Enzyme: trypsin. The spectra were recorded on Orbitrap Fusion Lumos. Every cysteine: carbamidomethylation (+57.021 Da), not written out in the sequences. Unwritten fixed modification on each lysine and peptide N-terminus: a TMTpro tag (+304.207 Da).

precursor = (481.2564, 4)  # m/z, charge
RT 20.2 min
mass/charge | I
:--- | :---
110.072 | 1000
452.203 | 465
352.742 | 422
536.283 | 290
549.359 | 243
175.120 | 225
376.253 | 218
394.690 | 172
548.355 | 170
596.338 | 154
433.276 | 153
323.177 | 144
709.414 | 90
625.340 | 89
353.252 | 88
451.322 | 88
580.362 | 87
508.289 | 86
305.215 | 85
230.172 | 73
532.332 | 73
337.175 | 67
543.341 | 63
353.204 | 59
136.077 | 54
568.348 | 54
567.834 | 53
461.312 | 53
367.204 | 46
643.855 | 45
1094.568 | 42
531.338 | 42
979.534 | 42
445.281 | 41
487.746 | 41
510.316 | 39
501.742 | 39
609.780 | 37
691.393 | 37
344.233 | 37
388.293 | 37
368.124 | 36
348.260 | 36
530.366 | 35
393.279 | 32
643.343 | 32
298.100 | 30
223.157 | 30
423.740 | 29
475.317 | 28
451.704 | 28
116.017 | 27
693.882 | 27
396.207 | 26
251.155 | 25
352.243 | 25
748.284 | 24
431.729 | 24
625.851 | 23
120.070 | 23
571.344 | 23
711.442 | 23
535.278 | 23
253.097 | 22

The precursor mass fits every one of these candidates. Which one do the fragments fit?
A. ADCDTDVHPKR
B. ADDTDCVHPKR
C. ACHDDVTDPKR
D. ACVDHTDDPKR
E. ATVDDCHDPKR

Answer C: ACHDDVTDPKR.

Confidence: 0.99
Identified fragments:
110.072	imm(H)
175.120	y1
298.100	internal CH
305.215	tag ion
337.175	b3^2
344.233	y3-17^2
348.260	a1
352.742	y3^2
368.124	internal HDD
376.253	b1
394.690	b4^2
452.203	b5^2
501.742	b6^2
508.289	a2
510.316	y6^2
530.366	internal PK
536.283	b2
567.834	y7^2
609.780	b8^2
625.340	y8^2
693.882	y9^2